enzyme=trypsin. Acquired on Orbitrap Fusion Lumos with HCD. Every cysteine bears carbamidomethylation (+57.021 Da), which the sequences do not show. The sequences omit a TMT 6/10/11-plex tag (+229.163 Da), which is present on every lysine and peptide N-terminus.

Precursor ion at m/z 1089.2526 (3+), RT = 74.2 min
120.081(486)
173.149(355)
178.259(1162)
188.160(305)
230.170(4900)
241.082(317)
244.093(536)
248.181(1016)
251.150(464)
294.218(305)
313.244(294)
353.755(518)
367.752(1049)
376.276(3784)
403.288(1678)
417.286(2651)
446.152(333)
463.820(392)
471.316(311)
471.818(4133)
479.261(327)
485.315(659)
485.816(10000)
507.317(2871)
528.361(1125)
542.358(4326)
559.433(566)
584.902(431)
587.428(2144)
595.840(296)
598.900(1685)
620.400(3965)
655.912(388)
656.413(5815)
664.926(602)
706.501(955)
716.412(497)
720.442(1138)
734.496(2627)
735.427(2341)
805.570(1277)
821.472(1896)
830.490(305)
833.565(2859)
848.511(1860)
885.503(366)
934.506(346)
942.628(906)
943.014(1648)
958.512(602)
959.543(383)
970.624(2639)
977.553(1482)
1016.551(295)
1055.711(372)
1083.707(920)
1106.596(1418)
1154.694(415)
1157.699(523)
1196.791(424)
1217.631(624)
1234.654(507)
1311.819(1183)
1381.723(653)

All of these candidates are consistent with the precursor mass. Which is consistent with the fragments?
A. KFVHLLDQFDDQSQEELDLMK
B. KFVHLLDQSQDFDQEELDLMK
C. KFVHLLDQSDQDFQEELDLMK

Candidate C. Matched b and y ion counts: 24 for A, 25 for B and 28 for C.

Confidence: almost certain
Peak labels: 120.081 Imm-F, 230.170 whole tag, 244.093 internal-DQ, 251.150 internal-HL, 294.218 b1++, 367.752 b2++, 376.276 y1+, 417.286 b3++, 446.152 internal-DQSD, 479.261 internal-HLLD, 485.816 b4++, 507.317 y2+, 542.358 b5++, 559.433 a1+, 587.428 b1+, 598.900 b6++, 620.400 y3+, 656.413 b7++, 706.501 a2+, 720.442 b8++, 734.496 b2+, 735.427 y4+, 805.570 a3+, 821.472 b10++, 833.565 b3+, 848.511 y5+, 885.503 b11++, 934.506 b12-NH3++, 942.628 a4+, 943.014 b12++, 959.543 y6-H2O+, 970.624 b4+, 977.553 y6+, 1016.551 b13++, 1055.711 a5+, 1083.707 b5+, 1106.596 y7+, 1196.791 b6+, 1217.631 y8-NH3+, 1234.654 y8+, 1311.819 b7+, 1381.723 y9+